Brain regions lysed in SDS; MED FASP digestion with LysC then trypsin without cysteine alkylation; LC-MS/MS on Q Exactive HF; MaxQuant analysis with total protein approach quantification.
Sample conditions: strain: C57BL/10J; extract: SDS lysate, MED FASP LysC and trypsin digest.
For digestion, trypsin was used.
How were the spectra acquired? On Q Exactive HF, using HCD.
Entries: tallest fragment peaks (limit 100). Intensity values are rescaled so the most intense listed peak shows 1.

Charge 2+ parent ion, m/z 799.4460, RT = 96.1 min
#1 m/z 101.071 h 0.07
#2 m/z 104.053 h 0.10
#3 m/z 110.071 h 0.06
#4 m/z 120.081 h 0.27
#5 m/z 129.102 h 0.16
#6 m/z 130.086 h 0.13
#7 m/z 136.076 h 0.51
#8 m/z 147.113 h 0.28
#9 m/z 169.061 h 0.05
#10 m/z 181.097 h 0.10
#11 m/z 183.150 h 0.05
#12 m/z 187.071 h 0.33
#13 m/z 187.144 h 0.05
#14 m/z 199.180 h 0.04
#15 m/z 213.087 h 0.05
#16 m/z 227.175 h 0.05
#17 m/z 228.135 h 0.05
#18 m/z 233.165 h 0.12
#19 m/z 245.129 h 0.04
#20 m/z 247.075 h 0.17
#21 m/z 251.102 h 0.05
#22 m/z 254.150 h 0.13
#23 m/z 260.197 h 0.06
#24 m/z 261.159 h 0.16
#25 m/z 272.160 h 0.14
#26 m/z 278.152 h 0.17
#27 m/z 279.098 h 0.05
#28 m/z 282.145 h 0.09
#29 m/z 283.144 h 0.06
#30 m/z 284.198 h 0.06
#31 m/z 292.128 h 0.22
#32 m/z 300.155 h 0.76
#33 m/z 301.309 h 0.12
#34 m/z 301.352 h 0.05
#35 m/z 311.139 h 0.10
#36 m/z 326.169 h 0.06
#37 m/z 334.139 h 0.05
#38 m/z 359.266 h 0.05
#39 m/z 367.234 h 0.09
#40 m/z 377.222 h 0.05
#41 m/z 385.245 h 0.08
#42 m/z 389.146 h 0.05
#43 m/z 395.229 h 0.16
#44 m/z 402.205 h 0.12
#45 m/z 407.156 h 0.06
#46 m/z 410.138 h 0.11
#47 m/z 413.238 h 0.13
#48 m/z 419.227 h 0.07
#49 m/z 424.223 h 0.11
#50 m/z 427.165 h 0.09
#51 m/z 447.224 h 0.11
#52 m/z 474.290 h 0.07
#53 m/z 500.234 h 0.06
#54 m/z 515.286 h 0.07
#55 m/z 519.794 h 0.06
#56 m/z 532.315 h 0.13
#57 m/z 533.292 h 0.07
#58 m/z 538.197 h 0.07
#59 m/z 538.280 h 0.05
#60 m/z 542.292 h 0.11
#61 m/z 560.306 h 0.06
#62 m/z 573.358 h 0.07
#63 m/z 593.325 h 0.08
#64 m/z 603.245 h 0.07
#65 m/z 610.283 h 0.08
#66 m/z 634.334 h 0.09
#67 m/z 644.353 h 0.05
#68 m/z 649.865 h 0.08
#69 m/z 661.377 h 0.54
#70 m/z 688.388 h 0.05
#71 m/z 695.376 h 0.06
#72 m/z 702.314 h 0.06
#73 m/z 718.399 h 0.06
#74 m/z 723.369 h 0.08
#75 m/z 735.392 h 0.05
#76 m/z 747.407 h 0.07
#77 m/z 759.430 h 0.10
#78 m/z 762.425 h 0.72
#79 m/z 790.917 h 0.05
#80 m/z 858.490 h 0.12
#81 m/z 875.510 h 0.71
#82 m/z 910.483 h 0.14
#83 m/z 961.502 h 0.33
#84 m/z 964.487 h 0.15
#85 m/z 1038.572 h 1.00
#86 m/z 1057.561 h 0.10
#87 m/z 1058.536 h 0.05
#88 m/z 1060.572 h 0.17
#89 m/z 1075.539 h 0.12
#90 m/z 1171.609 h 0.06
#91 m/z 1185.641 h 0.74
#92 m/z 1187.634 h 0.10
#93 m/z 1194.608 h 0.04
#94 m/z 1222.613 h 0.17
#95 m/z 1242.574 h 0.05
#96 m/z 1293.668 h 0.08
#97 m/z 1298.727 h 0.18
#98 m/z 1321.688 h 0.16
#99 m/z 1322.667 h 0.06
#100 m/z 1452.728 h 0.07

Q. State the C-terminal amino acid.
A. K, that is, lysine.

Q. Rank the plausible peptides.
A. EGILFYITPNFRK
Estimated probability: 0.90

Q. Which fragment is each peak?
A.
147.113: y1
661.377: y5
762.425: y6
875.510: y7
1038.572: y8
519.794: y8²⁺
1185.641: y9
593.325: y9²⁺
1298.727: y10
649.865: y10²⁺
187.071: b2
300.155: b3
413.238: b4
560.306: b5
723.369: b6
129.102: y1-H2O
130.086: y1-NH3
644.353: y5-NH3
858.490: y7-NH3
169.061: b2-H2O
282.145: b3-H2O
395.229: b4-H2O
542.292: b5-H2O
272.160: a3
385.245: a4
532.315: a5
695.376: a6
199.180: internal IL-CO
227.175: internal IL
233.165: internal LF-CO
261.159: internal LF
283.144: internal FY-CO
284.198: internal GIL
311.139: internal FY
424.223: internal LFY
120.081: F immonium
136.076: Y immonium

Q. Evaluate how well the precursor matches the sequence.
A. The expected m/z is 799.4405, making the error +6.9 ppm.